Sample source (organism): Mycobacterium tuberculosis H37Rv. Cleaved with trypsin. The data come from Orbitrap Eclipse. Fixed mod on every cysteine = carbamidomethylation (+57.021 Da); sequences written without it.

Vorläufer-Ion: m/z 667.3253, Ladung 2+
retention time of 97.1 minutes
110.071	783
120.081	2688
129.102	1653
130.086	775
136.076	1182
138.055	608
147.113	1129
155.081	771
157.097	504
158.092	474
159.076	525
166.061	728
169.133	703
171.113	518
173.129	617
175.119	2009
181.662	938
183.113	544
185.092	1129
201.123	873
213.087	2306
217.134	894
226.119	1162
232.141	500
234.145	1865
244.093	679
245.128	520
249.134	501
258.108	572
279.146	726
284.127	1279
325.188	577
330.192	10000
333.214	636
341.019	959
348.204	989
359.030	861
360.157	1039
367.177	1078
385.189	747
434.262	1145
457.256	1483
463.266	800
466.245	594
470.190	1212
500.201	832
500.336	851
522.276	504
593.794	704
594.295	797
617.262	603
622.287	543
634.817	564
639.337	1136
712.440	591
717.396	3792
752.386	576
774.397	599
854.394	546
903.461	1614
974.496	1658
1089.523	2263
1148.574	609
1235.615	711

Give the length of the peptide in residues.
12 residues in total.

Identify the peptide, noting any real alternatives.
FPDAGEPWTVSK
Confidence: 99%

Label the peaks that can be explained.
* 120.081 = imm. F
* 129.102 = y1-H2O+
* 130.086 = y1-NH3+
* 147.113 = y1+
* 217.134 = a2+
* 234.145 = y2+
* 244.093 = internal DAG
* 245.128 = b2+
* 258.108 = internal AGE
* 284.127 = internal PDA
* 333.214 = y3+
* 360.157 = b3+
* 367.177 = internal PWT-H2O
* 385.189 = internal PWT
* 434.262 = y4+
* 470.190 = internal PDAGE
* 593.794 = y11++
* 594.295 = y11++ M+1
* 617.262 = b6+
* 717.396 = y6+
* 903.461 = y8+
* 974.496 = y9+
* 1089.523 = y10+